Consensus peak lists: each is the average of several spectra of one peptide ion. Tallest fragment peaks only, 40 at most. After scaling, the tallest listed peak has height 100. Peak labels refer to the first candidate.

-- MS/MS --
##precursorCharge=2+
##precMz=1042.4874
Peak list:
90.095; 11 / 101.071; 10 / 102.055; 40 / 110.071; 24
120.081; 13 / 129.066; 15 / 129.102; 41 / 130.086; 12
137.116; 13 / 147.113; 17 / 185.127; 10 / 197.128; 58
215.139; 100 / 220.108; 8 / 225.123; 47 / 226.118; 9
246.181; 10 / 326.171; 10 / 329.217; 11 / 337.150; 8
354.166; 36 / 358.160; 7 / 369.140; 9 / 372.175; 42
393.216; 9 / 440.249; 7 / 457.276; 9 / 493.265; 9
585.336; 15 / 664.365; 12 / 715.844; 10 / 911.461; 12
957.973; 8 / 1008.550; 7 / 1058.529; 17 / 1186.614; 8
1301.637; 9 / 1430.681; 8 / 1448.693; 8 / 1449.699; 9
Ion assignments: [(101.071, "imm(Q)"), (102.055, "a1"), (120.081, "imm(F)"), (129.066, "internal GA"), (129.102, "y1-H2O"), (130.086, "y1-NH3"), (147.113, "y1"), (215.139, "a2"), (225.123, "b2-H2O"), (246.181, "y2"), (329.217, "y3-CH4SO"), (354.166, "b3-H2O"), (358.160, "internal LED"), (372.175, "b3"), (393.216, "y3"), (457.276, "y4-CH4SO"), (585.336, "y6-CH4SO")]
Best hit: EIELEDKFENM[+57.0215]GAQM[+15.9949]VK 55%; EIELEDK[+57.0215]FENMGAQM[+15.9949]VK 20%; EIELEDKFE[+57.0215]NMGAQM[+15.9949]VK 5%; anything else 20%

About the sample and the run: The origin of the sample is Escherichia coli. Which fragmentation method? HCD.